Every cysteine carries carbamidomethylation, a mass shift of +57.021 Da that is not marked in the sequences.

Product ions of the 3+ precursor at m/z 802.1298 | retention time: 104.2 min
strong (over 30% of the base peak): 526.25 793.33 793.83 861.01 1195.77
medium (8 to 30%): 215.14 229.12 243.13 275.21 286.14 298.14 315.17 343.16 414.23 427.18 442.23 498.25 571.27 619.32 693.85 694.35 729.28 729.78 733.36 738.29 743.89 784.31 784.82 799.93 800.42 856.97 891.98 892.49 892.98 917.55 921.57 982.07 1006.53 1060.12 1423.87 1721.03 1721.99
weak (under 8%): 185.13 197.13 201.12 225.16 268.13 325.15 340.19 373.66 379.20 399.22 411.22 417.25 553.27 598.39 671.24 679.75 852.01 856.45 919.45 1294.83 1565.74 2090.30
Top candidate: GDLGVEIPAEEVPLVQKELIKK
Estimated probability: 90%
Share of listed intensity explained: 48%; Cleavages seen: 9 of 21; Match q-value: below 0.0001; Taxon: Bacillus atrophaeus; Residues the ladder does not order: G1-L3, P8-E10, P13-I20
Fragment matches:
275.21: y2
1195.77: y10
598.39: y10^2+
1294.83: y11
1423.87: y12
1721.03: y15
861.01: y15^2+
917.55: y16^2+
982.07: y17^2+
1060.12: y19^2+
286.14: b3
343.16: b4
442.23: b5
571.27: b6
852.01: y15-H2O^2+
268.13: b3-H2O
325.15: b4-H2O
553.27: b6-H2O
315.17: a4
414.23: a5
298.14: internal PAE
399.22: internal LGVE
411.22: internal EIPA
427.18: internal PAEE
526.25: internal PAEEV

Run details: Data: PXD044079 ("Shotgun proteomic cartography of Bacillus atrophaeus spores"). This one is from Bacillus atrophaeus ATCC 9372. The sample: strain: ATCC 9372; material: spores; extract: SDS-PAGE single band, trypsin digest. Proteins were cut into peptides with trypsin. The instrument in this experiment was Q Exactive HF.